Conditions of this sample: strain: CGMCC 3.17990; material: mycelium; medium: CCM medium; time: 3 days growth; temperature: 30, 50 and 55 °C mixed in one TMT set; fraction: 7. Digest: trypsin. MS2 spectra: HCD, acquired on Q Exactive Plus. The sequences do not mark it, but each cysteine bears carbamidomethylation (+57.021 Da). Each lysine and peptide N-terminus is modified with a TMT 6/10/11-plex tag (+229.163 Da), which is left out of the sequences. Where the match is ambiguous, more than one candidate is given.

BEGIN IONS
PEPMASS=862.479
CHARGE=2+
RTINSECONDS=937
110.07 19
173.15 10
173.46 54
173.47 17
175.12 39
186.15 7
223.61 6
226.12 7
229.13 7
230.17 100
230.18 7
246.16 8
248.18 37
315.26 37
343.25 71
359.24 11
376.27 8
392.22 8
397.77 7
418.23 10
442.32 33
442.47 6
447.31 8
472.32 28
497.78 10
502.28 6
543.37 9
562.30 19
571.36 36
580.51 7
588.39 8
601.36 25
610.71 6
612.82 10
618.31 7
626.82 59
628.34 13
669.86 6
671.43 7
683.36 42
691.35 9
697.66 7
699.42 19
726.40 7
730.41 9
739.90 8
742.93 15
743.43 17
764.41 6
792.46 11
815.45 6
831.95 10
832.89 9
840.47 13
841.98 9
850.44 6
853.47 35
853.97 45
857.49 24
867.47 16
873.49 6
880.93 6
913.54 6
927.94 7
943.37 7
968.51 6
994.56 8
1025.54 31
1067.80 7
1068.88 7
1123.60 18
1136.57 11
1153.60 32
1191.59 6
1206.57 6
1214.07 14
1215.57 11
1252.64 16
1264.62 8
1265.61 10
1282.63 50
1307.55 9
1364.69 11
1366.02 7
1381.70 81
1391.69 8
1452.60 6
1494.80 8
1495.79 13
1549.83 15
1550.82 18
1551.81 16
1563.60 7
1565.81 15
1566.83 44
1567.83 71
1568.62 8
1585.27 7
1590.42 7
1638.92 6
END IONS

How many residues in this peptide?
Number of residues: 13.

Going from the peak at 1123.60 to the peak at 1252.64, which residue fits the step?
The distance between the peaks is 129.04, which fits the residue mass of glutamate (E), 129.04.

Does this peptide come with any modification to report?
No modification to report.

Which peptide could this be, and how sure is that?
IVEQGTHEELIAR
Confidence in the match: very strong

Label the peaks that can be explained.
110.07 Imm-H
175.12 y1
229.13 y2-NH3
230.17 tag ion
246.16 y2
315.26 a1
343.25 b1
359.24 y3
442.32 b2
472.32 y4
497.78 b7^2
543.37 a3
562.30 b8^2
571.36 b3
601.36 y5
618.31 b9-NH3^2
626.82 b9^2
671.43 a4
683.36 b10^2
691.35 y12^2
699.42 b4
730.41 y6
739.90 b11^2
840.47 b6-NH3
850.44 y7-NH3
853.47 p-H2O^2
853.97 p-NH3^2
857.49 b6
867.47 y7
968.51 y8
994.56 b7
1025.54 y9
1123.60 b8
1136.57 y10-NH3
1153.60 y10
1252.64 b9
1264.62 y11-H2O
1265.61 y11-NH3
1282.63 y11
1364.69 y12-NH3
1381.70 y12
1549.83 b12
1550.82 b12 iso1

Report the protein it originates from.
Uncharacterized protein (CTHT_0072760, G0SG01, Chaetomium thermophilum), residues 613 to 625.

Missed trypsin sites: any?
No.

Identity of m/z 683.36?
m/z 683.36, ion b10^2, the first 10 residues (IVEQGTHEEL), charge 2+.

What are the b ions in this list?
b1, b2, b3, b4, b6, b7, b8, b9, b10, b11 and b12.